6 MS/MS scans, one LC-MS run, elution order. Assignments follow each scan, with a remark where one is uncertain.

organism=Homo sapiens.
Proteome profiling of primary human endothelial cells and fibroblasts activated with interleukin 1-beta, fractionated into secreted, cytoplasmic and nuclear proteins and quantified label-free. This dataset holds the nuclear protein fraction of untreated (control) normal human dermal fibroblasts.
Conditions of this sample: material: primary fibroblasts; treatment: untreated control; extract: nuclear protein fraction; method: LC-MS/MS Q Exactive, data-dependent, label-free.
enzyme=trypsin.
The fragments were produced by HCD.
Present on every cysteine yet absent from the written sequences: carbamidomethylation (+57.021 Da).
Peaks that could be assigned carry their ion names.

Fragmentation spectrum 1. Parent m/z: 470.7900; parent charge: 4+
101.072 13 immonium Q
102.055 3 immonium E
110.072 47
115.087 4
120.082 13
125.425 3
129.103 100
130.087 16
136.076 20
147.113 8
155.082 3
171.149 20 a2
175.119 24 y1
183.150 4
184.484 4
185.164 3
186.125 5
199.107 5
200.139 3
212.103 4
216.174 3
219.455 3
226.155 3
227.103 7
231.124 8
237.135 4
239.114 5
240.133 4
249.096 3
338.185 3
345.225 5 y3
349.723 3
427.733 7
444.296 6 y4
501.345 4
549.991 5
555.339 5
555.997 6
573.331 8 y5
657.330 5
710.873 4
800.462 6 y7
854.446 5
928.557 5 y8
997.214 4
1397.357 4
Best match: VVQQQKLKKNLEVGIR
Certainty: 0.90
Formula: C83H150N26O23
Monoisotopic mass: 1879.1367 Da
Species: Homo sapiens
Precursor neutral mass: 1879.131 Da

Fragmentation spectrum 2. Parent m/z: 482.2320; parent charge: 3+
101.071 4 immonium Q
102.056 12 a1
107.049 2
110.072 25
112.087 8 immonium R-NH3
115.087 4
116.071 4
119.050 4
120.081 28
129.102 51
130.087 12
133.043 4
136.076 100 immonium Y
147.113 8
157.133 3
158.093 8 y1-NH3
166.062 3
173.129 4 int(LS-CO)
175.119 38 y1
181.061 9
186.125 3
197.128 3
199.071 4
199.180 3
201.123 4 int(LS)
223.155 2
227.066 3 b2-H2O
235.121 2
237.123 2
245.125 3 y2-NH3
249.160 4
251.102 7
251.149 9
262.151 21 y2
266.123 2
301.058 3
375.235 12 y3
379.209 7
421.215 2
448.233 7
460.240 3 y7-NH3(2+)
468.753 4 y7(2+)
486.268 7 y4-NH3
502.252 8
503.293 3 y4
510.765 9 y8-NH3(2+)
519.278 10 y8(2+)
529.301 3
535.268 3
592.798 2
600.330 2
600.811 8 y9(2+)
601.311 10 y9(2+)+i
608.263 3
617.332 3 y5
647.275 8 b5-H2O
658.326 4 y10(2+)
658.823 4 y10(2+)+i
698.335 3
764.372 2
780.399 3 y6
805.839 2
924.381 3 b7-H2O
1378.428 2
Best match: EDYTRYNQLSR
Certainty: 0.99
Formula: C61H93N19O22
Monoisotopic mass: 1443.6743 Da
Species: Homo sapiens
Precursor neutral mass: 1443.674 Da

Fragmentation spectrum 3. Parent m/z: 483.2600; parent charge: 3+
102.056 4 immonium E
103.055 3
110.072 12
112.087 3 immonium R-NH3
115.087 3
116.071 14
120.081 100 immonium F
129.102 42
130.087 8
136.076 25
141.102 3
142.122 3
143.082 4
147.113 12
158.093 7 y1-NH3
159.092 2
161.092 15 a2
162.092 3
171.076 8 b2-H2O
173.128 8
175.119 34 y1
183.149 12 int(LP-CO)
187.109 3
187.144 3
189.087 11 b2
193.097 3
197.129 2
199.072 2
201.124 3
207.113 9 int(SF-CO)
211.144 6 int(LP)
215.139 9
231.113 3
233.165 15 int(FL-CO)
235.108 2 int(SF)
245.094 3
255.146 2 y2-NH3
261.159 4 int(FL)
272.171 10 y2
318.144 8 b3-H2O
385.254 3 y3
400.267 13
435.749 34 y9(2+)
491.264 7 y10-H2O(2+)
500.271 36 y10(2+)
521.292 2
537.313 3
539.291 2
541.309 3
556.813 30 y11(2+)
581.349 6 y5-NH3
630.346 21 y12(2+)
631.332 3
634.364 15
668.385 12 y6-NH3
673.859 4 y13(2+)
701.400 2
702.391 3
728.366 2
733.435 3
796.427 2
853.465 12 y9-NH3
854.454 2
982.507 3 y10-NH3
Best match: TSFLEGGASGRLPR
Certainty: 0.99
Formula: C62H102N20O20
Monoisotopic mass: 1446.7579 Da
Species: Homo sapiens
Precursor neutral mass: 1446.758 Da

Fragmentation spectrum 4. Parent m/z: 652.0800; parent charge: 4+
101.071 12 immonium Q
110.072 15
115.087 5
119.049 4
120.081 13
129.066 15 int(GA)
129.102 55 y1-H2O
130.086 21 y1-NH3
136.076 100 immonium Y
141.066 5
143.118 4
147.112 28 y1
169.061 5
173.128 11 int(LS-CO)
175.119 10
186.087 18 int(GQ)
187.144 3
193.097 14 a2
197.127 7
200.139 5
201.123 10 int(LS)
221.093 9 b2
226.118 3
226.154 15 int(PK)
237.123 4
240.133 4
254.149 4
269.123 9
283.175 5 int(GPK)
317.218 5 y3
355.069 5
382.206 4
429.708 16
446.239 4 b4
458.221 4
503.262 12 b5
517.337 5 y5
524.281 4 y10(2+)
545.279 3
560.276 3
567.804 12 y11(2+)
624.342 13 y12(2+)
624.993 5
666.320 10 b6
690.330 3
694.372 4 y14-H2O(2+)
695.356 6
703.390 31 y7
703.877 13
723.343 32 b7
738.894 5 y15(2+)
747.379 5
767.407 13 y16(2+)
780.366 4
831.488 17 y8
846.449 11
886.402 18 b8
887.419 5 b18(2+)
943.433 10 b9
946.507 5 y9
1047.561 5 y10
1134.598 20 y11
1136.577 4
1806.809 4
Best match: YGPKGYGYGQGAGTLSTDKGESLGIK with an M+1 precursor
Certainty: 0.90
Formula: C115H178N30O39
Monoisotopic mass: 2603.2867 Da
Species: Homo sapiens
Precursor neutral mass: 2604.291 Da (M+1 peak)

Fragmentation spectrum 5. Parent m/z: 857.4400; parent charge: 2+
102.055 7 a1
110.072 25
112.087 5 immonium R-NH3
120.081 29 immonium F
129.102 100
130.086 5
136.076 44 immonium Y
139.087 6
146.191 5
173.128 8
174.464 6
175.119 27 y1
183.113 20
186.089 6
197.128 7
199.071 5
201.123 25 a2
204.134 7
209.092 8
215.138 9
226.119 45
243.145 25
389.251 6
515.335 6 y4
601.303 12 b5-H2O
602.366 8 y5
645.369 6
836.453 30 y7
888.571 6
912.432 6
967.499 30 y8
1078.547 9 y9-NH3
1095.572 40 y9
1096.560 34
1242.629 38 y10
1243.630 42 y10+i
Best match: EVN[Deamidated]KFQMAYSNLLR
Certainty: 0.65
Other contenders: EVNKFQMAYSNLLR with an M+1 precursor - 0.25
Species: Homo sapiens
Precursor neutral mass: 1712.865 Da

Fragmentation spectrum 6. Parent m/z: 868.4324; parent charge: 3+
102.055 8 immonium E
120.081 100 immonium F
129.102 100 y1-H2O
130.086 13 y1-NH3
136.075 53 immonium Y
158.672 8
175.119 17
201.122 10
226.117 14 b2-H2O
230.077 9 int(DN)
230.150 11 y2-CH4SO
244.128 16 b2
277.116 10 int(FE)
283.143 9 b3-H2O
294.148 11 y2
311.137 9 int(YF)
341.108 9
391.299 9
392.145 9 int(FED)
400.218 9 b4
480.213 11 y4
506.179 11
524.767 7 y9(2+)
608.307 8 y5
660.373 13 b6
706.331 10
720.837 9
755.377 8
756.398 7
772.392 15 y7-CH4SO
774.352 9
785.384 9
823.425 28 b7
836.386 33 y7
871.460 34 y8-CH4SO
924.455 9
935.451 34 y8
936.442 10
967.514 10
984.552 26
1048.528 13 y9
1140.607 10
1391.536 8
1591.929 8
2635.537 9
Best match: KDGVFLYFEDNAGVIVNNKGEM[Oxidation]K
Certainty: 0.90
Formula: C116H179N29O37S
Monoisotopic mass: 2602.2737 Da
Species: Homo sapiens
Precursor neutral mass: 2602.275 Da